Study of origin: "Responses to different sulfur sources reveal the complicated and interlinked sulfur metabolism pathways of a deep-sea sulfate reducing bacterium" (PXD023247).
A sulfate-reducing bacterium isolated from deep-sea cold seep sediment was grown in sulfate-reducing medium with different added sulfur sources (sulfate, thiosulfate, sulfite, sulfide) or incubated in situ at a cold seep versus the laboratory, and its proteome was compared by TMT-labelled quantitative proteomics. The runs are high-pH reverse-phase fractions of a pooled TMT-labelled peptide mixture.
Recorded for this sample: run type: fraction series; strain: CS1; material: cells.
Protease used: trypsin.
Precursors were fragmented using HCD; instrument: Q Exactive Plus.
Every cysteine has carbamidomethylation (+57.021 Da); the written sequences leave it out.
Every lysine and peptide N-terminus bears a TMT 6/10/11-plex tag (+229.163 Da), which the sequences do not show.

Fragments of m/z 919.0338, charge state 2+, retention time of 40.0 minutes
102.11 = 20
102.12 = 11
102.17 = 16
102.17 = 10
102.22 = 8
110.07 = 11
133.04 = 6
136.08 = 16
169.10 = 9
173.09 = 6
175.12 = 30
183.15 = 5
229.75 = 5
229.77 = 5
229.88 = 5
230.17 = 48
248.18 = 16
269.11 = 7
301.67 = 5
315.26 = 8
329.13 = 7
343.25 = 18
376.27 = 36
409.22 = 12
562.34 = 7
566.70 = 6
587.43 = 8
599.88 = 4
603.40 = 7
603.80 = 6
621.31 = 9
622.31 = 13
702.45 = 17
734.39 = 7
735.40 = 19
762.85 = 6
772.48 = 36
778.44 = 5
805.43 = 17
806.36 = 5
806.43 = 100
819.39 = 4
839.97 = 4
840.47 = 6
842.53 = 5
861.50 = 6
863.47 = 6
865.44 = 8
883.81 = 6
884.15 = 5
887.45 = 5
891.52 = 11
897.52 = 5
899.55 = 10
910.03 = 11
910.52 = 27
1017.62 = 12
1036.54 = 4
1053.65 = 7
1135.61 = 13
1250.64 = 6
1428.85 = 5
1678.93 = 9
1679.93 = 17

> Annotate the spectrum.
- 230.17: whole tag
- 175.12: y(1)
- 910.52: precursor-NH3++
- 702.45: b(2)
- 1135.61: y(10)
- 409.22: y(3)
- 910.03: precursor-H2O++
- 587.43: b(1)
- 1250.64: y(11)
- 1428.85: b(9)
- 599.88: b(7)++
- 1036.54: y(9)

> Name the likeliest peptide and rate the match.
KDVLANVTESFR (confidence 0.99)

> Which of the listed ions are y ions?
y1, y3, y9, y10 and y11.

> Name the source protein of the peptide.
4Fe-4S dicluster domain-containing protein (E8L03_11885, A0ABX6NG82), residues 479 to 490 (other genes whose proteins hold it: 1).

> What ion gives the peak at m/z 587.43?
m/z 587.43 is labelled b(1), which refers to the first residue (K), charge 1+.